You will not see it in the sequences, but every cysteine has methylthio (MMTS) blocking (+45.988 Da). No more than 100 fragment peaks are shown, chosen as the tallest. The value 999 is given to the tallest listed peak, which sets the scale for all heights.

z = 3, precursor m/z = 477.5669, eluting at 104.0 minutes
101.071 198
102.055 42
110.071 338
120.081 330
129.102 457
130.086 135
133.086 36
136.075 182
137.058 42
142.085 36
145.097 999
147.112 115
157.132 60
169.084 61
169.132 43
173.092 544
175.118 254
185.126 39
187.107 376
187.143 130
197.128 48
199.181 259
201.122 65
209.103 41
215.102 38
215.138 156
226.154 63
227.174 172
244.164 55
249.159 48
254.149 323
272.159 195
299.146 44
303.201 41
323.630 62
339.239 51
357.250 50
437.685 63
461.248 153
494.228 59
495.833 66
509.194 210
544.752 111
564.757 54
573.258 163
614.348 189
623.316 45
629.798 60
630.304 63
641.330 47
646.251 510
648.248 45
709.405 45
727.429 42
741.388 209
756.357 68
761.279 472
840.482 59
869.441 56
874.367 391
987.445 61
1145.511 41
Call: TALGTLIDHNCAR - 99%
Formula: C58H99N19O19S2; Cleavages seen: 9 of 12; Taxon: Saccharomyces cerevisiae; Residues the ladder does not order: T1-A2, N10-A12
Peak identities: 110.071 [H immonium] | 145.097 [a2] | 157.132 [int AL-CO] | 173.092 [b2] | 175.118 [y1] | 185.126 [int AL] | 187.143 [int TL-CO] | 197.128 [int TL-H2O] | 199.181 [int LI-CO] | 215.138 [int TL] | 227.174 [int LI] | 254.149 [int LGT-H2O] | 272.159 [int LGT] | 323.630 [y5^2] | 437.685 [y7^2] | 494.228 [y8^2] | 509.194 [y4] | 544.752 [y9^2] | 573.258 [y10^2] | 629.798 [y11^2] | 630.304 [y11^2 M+1] | 646.251 [y5] | 761.279 [y6] | 874.367 [y7] | 987.445 [y8] | 1145.511 [y10]

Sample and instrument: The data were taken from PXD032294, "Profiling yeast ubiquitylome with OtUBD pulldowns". The sample analysed here came from Saccharomyces cerevisiae. Sample conditions: material: whole cell lysate, affinity pulldown eluate; medium: YPD; time: mid-exponential phase. Digested with trypsin. The mass spectrometer was Q Exactive.